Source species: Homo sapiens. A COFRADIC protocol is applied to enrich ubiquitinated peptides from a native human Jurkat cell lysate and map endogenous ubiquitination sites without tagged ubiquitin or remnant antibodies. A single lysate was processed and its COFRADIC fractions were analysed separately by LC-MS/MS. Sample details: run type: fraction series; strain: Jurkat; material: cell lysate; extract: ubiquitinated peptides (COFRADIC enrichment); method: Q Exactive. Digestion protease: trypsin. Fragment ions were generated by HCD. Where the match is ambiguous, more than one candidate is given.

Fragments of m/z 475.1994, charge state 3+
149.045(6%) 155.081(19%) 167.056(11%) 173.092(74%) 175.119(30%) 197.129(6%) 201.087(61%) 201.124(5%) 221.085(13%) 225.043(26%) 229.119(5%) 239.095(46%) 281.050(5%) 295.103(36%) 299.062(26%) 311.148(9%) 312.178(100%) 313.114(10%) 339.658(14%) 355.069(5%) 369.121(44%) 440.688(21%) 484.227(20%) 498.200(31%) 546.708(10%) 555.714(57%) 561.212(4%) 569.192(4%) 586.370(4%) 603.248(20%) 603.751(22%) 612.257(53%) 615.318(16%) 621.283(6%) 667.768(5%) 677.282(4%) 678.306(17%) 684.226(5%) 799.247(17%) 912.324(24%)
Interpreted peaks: y(1) +R (175.119); y(2) +H (312.178); y(4) +GN[+0.9840] (484.227); y(5) +H (621.283); y(5)(2+) (311.148); y(6) +G (678.306); y(6)(2+) (339.658); y(8)(2+) +SD (440.688); y(9)(2+) +D (498.200); y(10)(2+) +D (555.714); y(11)(2+) +L (612.257); b(2) +AE (201.087); y(10)-18(2+) (546.708); y(11)-18(2+) (603.248); y(12)-18(2+) (667.768); a(2) (173.092); internal LD-28 (201.124); internal LD (229.119); y(11)-18(2+) iso1 (603.751)
Call: AELDDSDGHGN[+0.9840]HR
Confidence in the match: high
Not ruled out: none found
Modifications: deamidation on N11 | Mass error: +0.3 ppm | Explained intensity: 63% | From protein: Solute carrier family 12 member 4 (SLC12A4, Q9UP95) | Location: 32-44 | Taxon: Homo sapiens | Neutral mass: 1422.576 Da | Order taken from the database: A1-E2, S6-D7, G10-N11